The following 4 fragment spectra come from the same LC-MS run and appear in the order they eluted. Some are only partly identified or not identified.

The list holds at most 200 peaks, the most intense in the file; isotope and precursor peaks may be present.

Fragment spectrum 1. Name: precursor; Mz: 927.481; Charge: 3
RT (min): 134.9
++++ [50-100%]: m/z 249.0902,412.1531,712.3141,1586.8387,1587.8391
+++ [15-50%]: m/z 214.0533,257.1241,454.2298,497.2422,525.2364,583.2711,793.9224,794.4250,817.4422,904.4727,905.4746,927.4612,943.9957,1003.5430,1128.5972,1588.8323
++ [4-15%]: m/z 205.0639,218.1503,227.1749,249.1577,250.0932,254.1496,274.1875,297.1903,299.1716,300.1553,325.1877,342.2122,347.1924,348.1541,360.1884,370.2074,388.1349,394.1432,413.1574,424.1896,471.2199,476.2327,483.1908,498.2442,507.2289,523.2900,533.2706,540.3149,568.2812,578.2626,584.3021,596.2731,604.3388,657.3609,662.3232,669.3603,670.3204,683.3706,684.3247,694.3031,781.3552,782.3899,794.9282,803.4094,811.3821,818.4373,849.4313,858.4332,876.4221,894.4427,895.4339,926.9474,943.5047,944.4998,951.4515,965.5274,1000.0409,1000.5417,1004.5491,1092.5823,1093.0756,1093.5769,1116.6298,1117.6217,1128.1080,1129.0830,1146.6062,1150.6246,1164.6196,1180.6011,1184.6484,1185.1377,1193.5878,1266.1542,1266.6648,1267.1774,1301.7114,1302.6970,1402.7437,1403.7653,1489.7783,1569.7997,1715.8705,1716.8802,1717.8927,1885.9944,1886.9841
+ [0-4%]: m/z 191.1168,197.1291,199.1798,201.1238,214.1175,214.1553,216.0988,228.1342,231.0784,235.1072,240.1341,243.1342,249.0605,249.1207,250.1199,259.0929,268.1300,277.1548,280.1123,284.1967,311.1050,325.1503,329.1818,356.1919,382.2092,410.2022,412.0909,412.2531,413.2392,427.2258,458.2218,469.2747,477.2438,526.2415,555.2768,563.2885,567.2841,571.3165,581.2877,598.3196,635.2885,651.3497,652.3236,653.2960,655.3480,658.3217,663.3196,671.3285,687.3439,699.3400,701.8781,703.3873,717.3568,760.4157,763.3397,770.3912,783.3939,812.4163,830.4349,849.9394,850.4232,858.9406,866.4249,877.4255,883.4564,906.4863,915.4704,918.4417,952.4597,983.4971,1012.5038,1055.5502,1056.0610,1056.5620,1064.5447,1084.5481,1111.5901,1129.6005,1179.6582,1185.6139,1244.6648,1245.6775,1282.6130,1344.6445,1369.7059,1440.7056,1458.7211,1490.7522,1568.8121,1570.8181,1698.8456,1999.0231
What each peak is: 218.1503 [y2+ +AK]; 347.1924 [y3+ +E]; 476.2327 [y4+ +E]; 604.3388 [y5+ +K]; 703.3873 [y6+ +V]; 760.4157 [y7+ +G]; 817.4422 [y8+ +G]; 904.4727 [y9+ +S]; 1003.5430 [y10+ +V]; 1116.6298 [y11+ +L]; 1244.6648 [y12+ +Q]; 1301.7114 [y13+ +G]; 651.3497 [y13++]; 1402.7437 [y14+ +T]; 701.8781 [y14++]; 1489.7783 [y15+ +S]; 1586.8387 [y16+ +P]; 793.9224 [y16++]; 1715.8705 [y17+ +E]; 858.4332 [y17++]; 1885.9944 [y19+ +GL]; 943.5047 [y19++]; 1000.0409 [y20++ +I]; 1092.5823 [y22++ +GQ]; 1128.1080 [y23++ +A]; 1184.6484 [y24++ +I]; 1266.1542 [y25++ +Y]; 249.0902 [b2+ +TM[+15.9949]]; 412.1531 [b3+ +Y]; 525.2364 [b4+ +I]; 596.2731 [b5+ +A]; 653.2960 [b6+ +G]; 781.3552 [b7+ +Q]; 894.4427 [b8+ +I]; 951.4515 [b9+ +G]; 1064.5447 [b10+ +L]; 1193.5878 [b11+ +E]; 201.1238 [y2-NH3+]; 329.1818 [y3-H2O+]; 458.2218 [y4-H2O+]; 1568.8121 [y16-H2O+]; 1569.7997 [y16-NH3+]; 1698.8456 [y17-NH3+]; 849.4313 [y17-H2O++]; 1055.5502 [y21-NH3++]; 231.0784 [b2-H2O+]; 348.1541 [b3-CH4SO+]; 394.1432 [b3-H2O+]; 507.2289 [b4-H2O+]; 578.2626 [b5-H2O+]; 635.2885 [b6-H2O+]; 717.3568 [b7-CH4SO+]; 763.3397 [b7-H2O+]; 830.4349 [b8-CH4SO+]; 876.4221 [b8-H2O+]; 1000.5417 [b10-CH4SO+]; 497.2422 [a4+]; 568.2812 [a5+]; 214.1175 [int. GGV]; 243.1342 [int. LE]; 249.1577 [int. YI-CO]; 257.1241 [int. AGQ]; 259.0929 [int. EE]; 277.1548 [int. YI]; 284.1967 [int. IGL]; 299.1716 [int. GQI]; 300.1553 [int. GLE]; 311.1050 [int. M[+15.9949]Y]; 342.2122 [int. GGVK]; 356.1919 [int. GQIG]; 370.2074 [int. IAGQ]; 412.2531 [int. QIGL]; 413.2392 [int. IGLE]; 424.1896 [int. M[+15.9949]YI]; 471.2199 [int. PSTGQ]; 584.3021 [int. PSTGQL]; 250.0932 [b2+ 13C]; 413.1574 [b3+ 13C]; 498.2442 [a4+ 13C]; 526.2415 [b4+ 13C]; 794.4250 [y16++ 13C]; 794.9282 [y16++ 13C2]; 849.9394 [y17-H2O++ 13C]; 858.9406 [y17++ 13C]; 877.4255 [b8-H2O+ 13C]; 905.4746 [y9+ 13C]; 952.4597 [b9+ 13C]; 1004.5491 [y10+ 13C]; 1056.0610 [y21-NH3++ 13C]; 1056.5620 [y21-NH3++ 13C2]; 1093.0756 [y22++ 13C]; 1093.5769 [y22++ 13C2]; 1245.6775 [y12+ 13C]; 1266.6648 [y25++ 13C]; 1267.1774 [y25++ 13C2]; 1587.8391 [y16+ 13C]; 1588.8323 [y16+ 13C2]; 1716.8802 [y17+ 13C]; 1717.8927 [y17+ 13C2]; 1886.9841 [y19+ 13C]
Top hit: TM[+15.9949]YIAGQIGLEPSTGQLVSGGVKEEAK via the M+1 peak
Confidence: firm, 99%
Modified residues: oxidation on M2
Taxon: Taeniopygia guttata

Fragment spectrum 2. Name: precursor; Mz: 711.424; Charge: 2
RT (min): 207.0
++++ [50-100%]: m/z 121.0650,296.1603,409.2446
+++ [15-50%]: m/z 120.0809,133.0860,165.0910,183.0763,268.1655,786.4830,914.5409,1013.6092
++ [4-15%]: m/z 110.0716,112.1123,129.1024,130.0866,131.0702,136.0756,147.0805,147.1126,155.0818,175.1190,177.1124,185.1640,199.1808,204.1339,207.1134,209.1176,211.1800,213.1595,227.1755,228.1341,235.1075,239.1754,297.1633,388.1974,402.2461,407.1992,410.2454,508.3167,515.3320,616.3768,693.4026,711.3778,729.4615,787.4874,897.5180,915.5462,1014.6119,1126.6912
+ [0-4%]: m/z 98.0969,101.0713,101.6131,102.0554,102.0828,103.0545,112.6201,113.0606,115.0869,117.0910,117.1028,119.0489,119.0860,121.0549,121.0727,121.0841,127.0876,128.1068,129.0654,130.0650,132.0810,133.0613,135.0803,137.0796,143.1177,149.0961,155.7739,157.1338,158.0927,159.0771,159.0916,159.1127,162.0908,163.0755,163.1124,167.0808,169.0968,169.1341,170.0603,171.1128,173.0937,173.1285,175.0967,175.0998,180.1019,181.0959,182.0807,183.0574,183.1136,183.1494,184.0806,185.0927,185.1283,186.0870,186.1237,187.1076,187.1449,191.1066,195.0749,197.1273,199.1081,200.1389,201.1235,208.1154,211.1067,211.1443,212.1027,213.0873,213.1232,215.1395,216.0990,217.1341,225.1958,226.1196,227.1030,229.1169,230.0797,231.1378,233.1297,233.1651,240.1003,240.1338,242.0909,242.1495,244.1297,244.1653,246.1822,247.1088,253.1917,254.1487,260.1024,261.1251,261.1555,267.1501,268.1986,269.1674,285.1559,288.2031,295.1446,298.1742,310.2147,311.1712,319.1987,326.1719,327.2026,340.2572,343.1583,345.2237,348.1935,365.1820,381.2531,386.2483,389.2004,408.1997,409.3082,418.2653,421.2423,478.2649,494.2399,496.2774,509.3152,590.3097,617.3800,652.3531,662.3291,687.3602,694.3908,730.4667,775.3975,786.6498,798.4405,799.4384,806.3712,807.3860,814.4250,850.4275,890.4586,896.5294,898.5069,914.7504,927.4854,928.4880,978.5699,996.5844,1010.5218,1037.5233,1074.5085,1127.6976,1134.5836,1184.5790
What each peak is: 175.1190 [y1+ +R]; 288.2031 [y2+ +L]; 345.2237 [y3+ +G]; 402.2461 [y4+ +G]; 515.3320 [y5+ +L]; 616.3768 [y6+ +T]; 729.4615 [y7+ +L]; 786.4830 [y8+ +G]; 914.5409 [y9+ +Q]; 1013.6092 [y10+ +V]; 1126.6912 [y11+ +L]; 183.0763 [b2+ +[+27.9949]-GP]; 296.1603 [b3+ +L]; 409.2446 [b4+ +L]; 508.3167 [b5+ +V]; 158.0927 [y1-NH3+]; 896.5294 [y9-H2O+]; 897.5180 [y9-NH3+]; 996.5844 [y10-NH3+]; 155.0818 [a2+]; 268.1655 [a3+]; 143.1177 [int. GL-CO]; 171.1128 [int. GL]; 183.1494 [int. PL-CO]; 185.1640 [int. LV-CO]; 186.0870 [int. QG]; 187.1449 [int. LT-CO]; 197.1273 [int. LT-H2O]; 199.1808 [int. LL-CO]; 200.1389 [int. VQ-CO]; 211.1443 [int. PL]; 213.1595 [int. LV]; 215.1395 [int. LT]; 227.1755 [int. LL]; 228.1341 [int. VQ]; 285.1559 [int. VQG]; 101.0713 [imm. Q]; 184.0806 [b2+ 13C]; 269.1674 [a3+ 13C]; 297.1633 [b3+ 13C]; 410.2454 [b4+ 13C]; 509.3152 [b5+ 13C]; 617.3800 [y6+ 13C]; 730.4667 [y7+ 13C]; 787.4874 [y8+ 13C]; 915.5462 [y9+ 13C]; 1014.6119 [y10+ 13C]; 1127.6976 [y11+ 13C]
Top hit: [+27.9949]-GPLLVQGLTLGGLR
Confidence: good, 90%
Modified residues: formylation on the N-terminus
Taxon: Taeniopygia guttata

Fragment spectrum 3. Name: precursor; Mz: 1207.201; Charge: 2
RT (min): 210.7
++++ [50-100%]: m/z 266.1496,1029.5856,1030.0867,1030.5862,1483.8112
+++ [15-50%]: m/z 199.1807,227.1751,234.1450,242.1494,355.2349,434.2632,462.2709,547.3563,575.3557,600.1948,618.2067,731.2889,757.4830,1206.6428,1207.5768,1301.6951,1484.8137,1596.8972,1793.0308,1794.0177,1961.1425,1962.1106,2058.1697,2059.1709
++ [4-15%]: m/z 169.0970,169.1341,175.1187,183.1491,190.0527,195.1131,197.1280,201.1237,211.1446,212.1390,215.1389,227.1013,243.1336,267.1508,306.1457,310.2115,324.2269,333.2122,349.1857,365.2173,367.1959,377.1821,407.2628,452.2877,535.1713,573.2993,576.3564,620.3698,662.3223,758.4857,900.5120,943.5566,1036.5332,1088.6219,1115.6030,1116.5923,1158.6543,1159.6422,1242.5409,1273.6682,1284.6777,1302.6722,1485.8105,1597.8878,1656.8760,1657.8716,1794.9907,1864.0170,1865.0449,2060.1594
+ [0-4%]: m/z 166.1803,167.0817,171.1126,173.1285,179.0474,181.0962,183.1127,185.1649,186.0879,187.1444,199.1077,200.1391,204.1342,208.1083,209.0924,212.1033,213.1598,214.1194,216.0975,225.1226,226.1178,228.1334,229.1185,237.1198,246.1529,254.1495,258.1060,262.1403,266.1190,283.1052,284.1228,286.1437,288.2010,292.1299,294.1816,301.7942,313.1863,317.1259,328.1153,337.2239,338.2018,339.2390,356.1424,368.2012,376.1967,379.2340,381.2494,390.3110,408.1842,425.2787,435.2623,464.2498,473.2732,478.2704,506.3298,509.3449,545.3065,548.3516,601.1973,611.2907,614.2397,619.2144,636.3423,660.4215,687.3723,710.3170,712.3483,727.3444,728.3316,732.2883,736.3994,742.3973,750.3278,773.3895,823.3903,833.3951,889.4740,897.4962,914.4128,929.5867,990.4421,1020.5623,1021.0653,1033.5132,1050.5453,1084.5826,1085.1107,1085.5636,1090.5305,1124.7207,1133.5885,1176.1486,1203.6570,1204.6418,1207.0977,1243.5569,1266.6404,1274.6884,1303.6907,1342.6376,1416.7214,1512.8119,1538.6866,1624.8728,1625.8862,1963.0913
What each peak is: 234.1450 [y2+ +SK]; 333.2122 [y3+ +V]; 434.2632 [y4+ +T]; 547.3563 [y5+ +L]; 660.4215 [y6+ +L]; 757.4830 [y7+ +P]; 943.5566 [y8+ +W]; 1158.6543 [y10+ +TN]; 1273.6682 [y11+ +D]; 1483.8112 [y13+ +PL]; 1596.8972 [y14+ +L]; 1793.0308 [y16+ +PV]; 1961.1425 [y18+ +PA]; 2058.1697 [y19+ +P]; 1029.5856 [y19++]; 227.1751 [b2+ +LL]; 355.2349 [b3+ +Q]; 452.2877 [b4+ +P]; 620.3698 [b6+ +PA]; 929.5867 [b9+ +PVL]; 1020.5623 [y19-H2O++]; 1085.1107 [y20-NH3++]; 337.2239 [b3-H2O+]; 338.2018 [b3-NH3+]; 1962.1106 [b18-NH3+]; 199.1807 [a2+]; 169.0970 [int. PA]; 169.1341 [int. PV-CO]; 173.1285 [int. TV-CO]; 183.1127 [int. TV-H2O]; 183.1491 [int. LP-CO]; 185.1649 [int. VL-CO]; 187.1444 [int. LT-CO]; 195.1131 [int. PP]; 197.1280 [int. PV]; 201.1237 [int. TV]; 211.1446 [int. LP]; 213.1598 [int. VL]; 215.1389 [int. LT]; 216.0975 [int. TN]; 226.1178 [int. QP]; 229.1185 [int. LD]; 242.1494 [int. LQ]; 266.1496 [int. PPA]; 310.2115 [int. PVL]; 324.2269 [int. LPL]; 365.2173 [int. PAPV]; 381.2494 [int. APVL]; 407.2628 [int. PVLP]; 425.2787 [int. PLLT]; 462.2709 [int. PPAPV]; 575.3557 [int. PPAPVL]; 727.3444 [int. PLDTNW]; 267.1508 [int. PPA 13C]; 435.2623 [y4+ 13C]; 576.3564 [int. PPAPVL 13C]; 758.4857 [y7+ 13C]; 1021.0653 [y19-H2O++ 13C]; 1030.0867 [y19++ 13C]; 1030.5862 [y19++ 13C2]; 1484.8137 [y13+ 13C]; 1485.8105 [y13+ 13C2]; 1597.8878 [y14+ 13C]; 2059.1709 [y19+ 13C]; 2060.1594 [y19+ 13C2]
Top hit: LLQPPAPVLPLDTNWPLLTVSK via the M+1 peak
Confidence: firm, 99%
Modified residues: none
Taxon: Taeniopygia guttata

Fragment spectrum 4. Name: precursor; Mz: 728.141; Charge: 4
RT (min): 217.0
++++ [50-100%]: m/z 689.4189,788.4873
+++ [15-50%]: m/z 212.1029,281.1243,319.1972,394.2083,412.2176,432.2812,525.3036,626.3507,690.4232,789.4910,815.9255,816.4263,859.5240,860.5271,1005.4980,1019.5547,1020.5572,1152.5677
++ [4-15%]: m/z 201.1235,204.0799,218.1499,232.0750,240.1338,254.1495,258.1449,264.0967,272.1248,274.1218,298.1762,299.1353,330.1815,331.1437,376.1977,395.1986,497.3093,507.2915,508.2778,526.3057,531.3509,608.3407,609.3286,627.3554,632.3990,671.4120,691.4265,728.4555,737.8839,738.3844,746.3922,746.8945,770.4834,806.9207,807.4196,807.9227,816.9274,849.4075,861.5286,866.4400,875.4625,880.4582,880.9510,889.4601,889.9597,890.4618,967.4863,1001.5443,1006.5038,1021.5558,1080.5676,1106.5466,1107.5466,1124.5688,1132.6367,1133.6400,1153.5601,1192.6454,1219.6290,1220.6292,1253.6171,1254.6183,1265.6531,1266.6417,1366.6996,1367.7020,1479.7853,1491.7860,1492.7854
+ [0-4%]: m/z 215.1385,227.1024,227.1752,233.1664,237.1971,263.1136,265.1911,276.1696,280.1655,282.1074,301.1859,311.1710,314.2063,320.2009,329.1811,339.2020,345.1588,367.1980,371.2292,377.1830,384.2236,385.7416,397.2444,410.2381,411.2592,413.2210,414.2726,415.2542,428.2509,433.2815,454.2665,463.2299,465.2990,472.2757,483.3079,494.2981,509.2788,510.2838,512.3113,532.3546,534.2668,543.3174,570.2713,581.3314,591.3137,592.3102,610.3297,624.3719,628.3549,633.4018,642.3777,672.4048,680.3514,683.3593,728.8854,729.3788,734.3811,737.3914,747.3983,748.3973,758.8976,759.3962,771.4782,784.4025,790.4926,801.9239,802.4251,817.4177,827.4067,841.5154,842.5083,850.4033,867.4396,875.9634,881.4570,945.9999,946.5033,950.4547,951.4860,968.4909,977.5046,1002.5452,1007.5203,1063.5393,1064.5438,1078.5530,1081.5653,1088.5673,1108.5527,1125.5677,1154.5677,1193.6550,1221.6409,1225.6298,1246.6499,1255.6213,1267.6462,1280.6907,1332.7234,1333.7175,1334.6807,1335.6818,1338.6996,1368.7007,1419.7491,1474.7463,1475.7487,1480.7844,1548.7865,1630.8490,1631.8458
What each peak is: -
Top hit: unidentified

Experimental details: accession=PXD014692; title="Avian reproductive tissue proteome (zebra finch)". The sample comes from Taeniopygia guttata. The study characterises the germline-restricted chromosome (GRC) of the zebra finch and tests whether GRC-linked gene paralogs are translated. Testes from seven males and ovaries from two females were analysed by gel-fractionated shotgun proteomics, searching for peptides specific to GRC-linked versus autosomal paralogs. The sample: run type: fraction series; extract: RIPA buffer protein extract, SDS-PAGE in-gel tryptic digest. Protein digestion was performed with trypsin. Which instrument and fragmentation? Q Exactive and HCD.